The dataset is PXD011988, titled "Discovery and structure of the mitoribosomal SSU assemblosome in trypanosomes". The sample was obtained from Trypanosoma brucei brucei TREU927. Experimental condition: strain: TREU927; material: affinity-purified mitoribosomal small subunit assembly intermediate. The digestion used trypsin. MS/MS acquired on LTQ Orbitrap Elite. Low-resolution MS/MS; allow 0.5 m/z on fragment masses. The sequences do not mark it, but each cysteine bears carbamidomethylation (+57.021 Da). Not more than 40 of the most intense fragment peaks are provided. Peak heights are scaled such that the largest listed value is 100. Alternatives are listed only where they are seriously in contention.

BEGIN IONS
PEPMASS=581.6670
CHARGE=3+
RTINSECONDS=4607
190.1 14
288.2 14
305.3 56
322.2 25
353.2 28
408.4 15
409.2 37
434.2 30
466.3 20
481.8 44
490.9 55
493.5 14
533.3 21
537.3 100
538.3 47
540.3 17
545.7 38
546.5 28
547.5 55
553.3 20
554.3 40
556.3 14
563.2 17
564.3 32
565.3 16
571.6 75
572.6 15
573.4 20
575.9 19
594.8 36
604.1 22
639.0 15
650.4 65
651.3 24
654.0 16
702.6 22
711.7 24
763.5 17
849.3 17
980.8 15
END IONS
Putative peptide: SLHSEVLTILLQSFR (confidence 0.99)
Mods: none
Elemental formula: C79H131N21O23
Calculated mass: 1741.9727 Da
Error: +3.7 ppm
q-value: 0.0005
Protein's organism: Trypanosoma brucei
Matched peaks: 322.2 y2, 409.2 y3, 537.3 y4, 650.4 y5, 763.5 y6, 545.7 y9 2+, 554.3 b5, 434.2 b8 2+, 490.9 b9 2+, 547.5 b10 2+, 604.1 b11 2+, 711.7 b13 2+, 305.3 y2-NH3, 481.8 b9-H2O 2+, 702.6 b13-H2O 2+, 575.9 precursor-H2O 3+, 538.3 y4 isotope, 651.3 y5 isotope